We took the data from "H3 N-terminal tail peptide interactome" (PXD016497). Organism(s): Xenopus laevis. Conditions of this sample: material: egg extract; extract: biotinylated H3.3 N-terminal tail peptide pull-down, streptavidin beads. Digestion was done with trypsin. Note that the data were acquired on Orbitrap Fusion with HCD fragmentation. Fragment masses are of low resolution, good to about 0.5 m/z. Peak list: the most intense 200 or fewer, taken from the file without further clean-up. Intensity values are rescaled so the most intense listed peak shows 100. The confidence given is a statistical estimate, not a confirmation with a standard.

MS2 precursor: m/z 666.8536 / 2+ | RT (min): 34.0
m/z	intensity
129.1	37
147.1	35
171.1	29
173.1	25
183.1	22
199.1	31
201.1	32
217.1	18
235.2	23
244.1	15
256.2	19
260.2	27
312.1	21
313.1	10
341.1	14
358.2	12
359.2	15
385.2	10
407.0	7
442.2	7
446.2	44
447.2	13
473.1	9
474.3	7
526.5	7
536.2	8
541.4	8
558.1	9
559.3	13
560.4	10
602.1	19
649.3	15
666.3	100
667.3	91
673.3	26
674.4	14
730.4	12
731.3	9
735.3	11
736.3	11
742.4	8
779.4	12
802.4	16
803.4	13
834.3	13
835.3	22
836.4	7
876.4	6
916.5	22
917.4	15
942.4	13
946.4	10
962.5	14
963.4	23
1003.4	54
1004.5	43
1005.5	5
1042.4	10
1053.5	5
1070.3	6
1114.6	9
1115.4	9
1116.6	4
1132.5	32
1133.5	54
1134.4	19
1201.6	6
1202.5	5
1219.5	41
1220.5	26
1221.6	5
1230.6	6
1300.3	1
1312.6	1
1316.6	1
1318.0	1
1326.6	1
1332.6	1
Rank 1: LSESNENISVLK
Estimated probability: 99%
Alternatives: -
Modified residues: none | Chemical formula: C56H97N15O22 | Monoisotopic mass: 1331.6933 Da | Precursor mass error: -0.5 ppm | Explained intensity: 44% | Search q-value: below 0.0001 | Precursor neutral mass: 1331.693 Da
Matched peaks:
129.1  y1-H2O
147.1  y1
173.1  a2
183.1  b2-H2O
201.1  b2
260.2  y2
312.1  b3-H2O
341.1  y3-H2O
359.2  y3
446.2  y4
447.2  y4 isotope
541.4  y5-H2O
559.3  y5
673.3  y6
674.4  y6 isotope
802.4  y7
916.5  y8
917.4  y8 isotope
946.4  a9
1003.4  y9
1004.5  y9 isotope
1132.5  y10
1201.6  y11-H2O
1219.5  y11
1220.5  y11 isotope